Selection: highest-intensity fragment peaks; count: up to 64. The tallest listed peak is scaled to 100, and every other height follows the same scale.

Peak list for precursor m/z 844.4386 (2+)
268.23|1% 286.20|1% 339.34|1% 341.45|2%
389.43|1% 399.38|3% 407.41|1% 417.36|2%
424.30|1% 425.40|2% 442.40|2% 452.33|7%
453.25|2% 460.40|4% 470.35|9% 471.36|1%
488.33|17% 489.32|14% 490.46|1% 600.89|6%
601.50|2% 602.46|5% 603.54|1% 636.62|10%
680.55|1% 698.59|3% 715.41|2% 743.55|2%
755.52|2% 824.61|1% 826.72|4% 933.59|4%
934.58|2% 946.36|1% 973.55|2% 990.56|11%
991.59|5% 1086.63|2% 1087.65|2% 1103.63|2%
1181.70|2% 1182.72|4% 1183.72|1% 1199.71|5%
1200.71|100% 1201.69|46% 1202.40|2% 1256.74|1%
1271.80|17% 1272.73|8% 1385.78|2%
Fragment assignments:
- y5, 489.32
- y6, 602.46
- y7, 715.41
- y9, 933.59
- y10, 990.56
- y12, 1200.71
- y12^2+, 600.89
- y13, 1271.80
- y13^2+, 636.62
- b5, 488.33
- b8, 755.52
- b12, 1199.71
- b13, 1256.74
- b14, 1385.78
- b4-H2O, 399.38
- b5-H2O, 470.35
- b12-H2O, 1181.70
- a5, 460.40
- y5 M+1, 490.46
- y6 M+1, 603.54
- y9 M+1, 934.58
- y10 M+1, 991.59
- y12 M+1, 1201.69
- y13 M+1, 1272.73
ID: N[Deamidated]STLAPLGSMLIGEGAR
Reliability: 98%
Modifications: deamidation on N1; Chemical formula: C71H122N20O25S; Calculated monoisotopic mass: 1686.8611 Da; Error: +0.9 ppm; Explained intensity: 84%; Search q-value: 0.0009; Observed mass: 1686.863 Da; Order not fixed by the main ion series: N1-L4, P6-L7, S9-M10, G15-R17

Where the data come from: The study covers Bathymodiolus thermophilus and Bathymodiolus azoricus. Recorded for this sample: material: gill tissue. Digested with trypsin. Fragments were measured at unit resolution, so match them within 0.5 m/z.